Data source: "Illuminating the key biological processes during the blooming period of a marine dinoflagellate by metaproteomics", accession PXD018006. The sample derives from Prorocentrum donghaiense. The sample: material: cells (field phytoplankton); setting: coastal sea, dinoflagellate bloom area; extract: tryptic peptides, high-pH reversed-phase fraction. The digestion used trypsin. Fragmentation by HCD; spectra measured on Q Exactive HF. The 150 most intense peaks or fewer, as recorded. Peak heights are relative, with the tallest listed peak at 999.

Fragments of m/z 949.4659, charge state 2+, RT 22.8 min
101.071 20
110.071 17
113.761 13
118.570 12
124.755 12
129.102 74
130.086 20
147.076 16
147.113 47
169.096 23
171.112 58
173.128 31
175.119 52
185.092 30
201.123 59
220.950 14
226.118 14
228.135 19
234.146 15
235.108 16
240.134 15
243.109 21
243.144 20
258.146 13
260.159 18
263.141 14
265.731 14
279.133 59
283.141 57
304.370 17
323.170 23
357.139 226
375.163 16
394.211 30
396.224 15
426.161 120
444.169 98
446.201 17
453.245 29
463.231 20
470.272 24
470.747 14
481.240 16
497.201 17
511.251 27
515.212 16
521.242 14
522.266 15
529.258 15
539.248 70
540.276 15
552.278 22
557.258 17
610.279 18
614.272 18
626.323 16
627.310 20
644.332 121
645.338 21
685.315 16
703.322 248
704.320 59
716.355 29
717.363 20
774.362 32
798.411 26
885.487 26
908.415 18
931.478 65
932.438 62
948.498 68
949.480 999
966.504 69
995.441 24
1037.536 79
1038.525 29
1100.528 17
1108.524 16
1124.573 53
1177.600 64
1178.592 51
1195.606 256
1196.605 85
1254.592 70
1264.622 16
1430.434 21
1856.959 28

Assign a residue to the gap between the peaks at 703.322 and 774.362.
The two peaks differ by 71.040; this matches alanine (A), residue mass 71.037.

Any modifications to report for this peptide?
Negative.

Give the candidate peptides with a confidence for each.
KNQVSSPGPAASAPSGDSIGA 0.99

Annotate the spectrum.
{"147.076": "y2", "260.159": "y3", "703.322": "y8", "774.362": "y9", "932.438": "y11", "1100.528": "y13", "1254.592": "y15", "243.144": "b2", "470.272": "b4", "644.332": "b6", "798.411": "b8", "966.504": "b10", "1037.536": "b11", "1124.573": "b12", "1195.606": "b13", "685.315": "y8-H2O", "226.118": "b2-NH3", "453.245": "b4-NH3", "540.276": "b5-NH3", "626.323": "b6-H2O", "627.310": "b6-NH3", "1177.600": "b13-H2O", "169.096": "internal-PA", "171.112": "internal-IG", "173.128": "internal-SI-CO", "185.092": "internal-SP", "201.123": "internal-SI", "228.135": "internal-QV", "240.134": "internal-PAA", "243.109": "internal-NQ", "258.146": "internal-SIG", "323.170": "internal-PGPA", "357.139": "internal-PSGD", "394.211": "internal-PGPAA", "444.169": "internal-PSGDS", "481.240": "internal-PGPAAS", "557.258": "internal-PSGDSI", "101.071": "immonium Q", "645.338": "b6 iso1", "704.320": "y8 iso1", "1196.605": "b13 iso1"}